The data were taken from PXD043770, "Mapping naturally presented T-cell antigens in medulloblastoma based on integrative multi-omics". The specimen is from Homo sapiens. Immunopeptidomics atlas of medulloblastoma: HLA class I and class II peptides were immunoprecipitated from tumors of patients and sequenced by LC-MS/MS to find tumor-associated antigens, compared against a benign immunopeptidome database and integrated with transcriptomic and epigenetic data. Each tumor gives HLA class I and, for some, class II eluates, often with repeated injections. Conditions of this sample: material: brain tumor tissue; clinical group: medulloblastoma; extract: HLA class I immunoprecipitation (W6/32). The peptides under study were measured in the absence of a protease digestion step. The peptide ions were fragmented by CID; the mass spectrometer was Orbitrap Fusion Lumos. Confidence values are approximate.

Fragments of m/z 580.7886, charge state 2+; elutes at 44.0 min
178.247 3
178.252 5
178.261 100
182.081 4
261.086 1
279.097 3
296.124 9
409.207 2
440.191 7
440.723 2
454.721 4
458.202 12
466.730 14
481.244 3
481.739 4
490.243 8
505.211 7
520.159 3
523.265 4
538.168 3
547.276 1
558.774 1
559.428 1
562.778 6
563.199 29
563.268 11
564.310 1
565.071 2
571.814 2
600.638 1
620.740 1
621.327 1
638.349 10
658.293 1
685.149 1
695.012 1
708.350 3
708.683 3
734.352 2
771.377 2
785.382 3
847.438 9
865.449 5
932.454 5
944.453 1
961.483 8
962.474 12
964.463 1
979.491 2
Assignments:
182.081 y1 +Y
296.124 y2 +N
409.207 y3 +L
638.349 y5 +KT
785.382 y6 +M[Oxidation]
932.454 y7 +F
466.730 y7^2
865.449 b7
979.491 b8 +N
279.097 y2-NH3
621.327 y5-NH3
505.211 b4-H2O
734.352 b6-H2O
847.438 b7-H2O
961.483 b8-H2O
481.244 b8-H2O^2
481.739 b8-NH3^2
First choice: EVFM[Oxidation]KTLNY
Chance of being right: 99%
Molecular formula: C53H81N11O16S
Intensity explained: 28%
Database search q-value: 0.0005